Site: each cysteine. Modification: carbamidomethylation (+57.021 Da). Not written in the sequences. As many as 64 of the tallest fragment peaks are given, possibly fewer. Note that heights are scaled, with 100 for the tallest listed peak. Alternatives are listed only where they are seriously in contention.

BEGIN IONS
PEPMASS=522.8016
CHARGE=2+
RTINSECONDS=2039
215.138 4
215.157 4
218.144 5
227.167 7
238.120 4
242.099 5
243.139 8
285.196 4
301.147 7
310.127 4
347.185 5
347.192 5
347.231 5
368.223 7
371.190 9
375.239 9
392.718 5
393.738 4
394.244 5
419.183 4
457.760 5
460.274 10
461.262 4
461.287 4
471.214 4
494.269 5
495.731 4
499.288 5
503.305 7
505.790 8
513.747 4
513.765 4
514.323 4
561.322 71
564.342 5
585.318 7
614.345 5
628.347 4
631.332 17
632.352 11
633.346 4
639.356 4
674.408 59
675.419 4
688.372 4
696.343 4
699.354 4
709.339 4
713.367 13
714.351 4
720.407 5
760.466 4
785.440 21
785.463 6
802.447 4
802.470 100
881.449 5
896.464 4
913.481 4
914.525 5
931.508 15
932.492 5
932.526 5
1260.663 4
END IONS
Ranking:
* LEQITLEAK 99%
Backbone bonds with an ion: 6 of 8
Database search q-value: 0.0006
Taxon: Candidatus Lokiarchaeum
Annotated peaks: 802.470 [y7+], 561.322 [y5+], 674.408 [y6+], 785.440 [y7-NH3+], 931.508 [y8+], 460.274 [y4+], 371.190 [b3+], 585.318 [b5+], 347.192 [y3+], 881.449 [b8-NH3+], 215.138 [a2+]

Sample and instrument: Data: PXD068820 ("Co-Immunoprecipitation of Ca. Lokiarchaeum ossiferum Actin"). Sample from Candidatus Lokiarchaeum ossiferum. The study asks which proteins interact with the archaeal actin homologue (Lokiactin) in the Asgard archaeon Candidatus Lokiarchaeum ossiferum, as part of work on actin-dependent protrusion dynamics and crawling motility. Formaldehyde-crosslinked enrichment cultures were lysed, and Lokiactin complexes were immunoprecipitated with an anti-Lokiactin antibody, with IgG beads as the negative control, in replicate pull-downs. Experimental condition: material: formaldehyde-crosslinked cell lysate; treatment: anti-Lokiactin antibody pull-down; extract: immunoprecipitation, on-bead digest. Proteins were cut into peptides with trypsin. Data were collected on timsTOF HT.